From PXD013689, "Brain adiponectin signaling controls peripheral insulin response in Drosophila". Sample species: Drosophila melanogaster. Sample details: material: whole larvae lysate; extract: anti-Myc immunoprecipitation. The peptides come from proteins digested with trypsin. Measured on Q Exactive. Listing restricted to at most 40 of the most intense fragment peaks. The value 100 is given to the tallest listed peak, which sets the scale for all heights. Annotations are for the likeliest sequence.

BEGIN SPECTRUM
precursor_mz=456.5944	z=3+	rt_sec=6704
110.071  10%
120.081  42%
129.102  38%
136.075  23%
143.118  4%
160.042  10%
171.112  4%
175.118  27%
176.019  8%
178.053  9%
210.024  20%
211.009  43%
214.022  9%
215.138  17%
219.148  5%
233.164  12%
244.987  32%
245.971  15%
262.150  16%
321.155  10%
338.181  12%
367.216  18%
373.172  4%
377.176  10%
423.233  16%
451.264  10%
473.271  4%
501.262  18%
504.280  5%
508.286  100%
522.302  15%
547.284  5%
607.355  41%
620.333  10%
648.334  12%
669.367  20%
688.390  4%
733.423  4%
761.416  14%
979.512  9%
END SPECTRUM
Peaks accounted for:
y4	508.286
immonium F	120.081
y5	607.355
y1	175.118
immonium Y	136.075
b7	761.416
y2	338.181
a2	233.164
b6	648.334
a6	620.333
y3	451.264
y2-NH3	321.155
y9	979.512
SDGI internal	373.172
GI-CO internal	143.118
a7	733.423
GI internal	171.112
Shortlist:
#1 IFKSDGIVGLYR (99%)
PTMs: none
Molecular formula: C64H102N16O17
Mass error: +0.4 ppm
Intensity explained: 49%
Organism: Drosophila melanogaster
Stretches of unproven order: I1-K3, S4-G6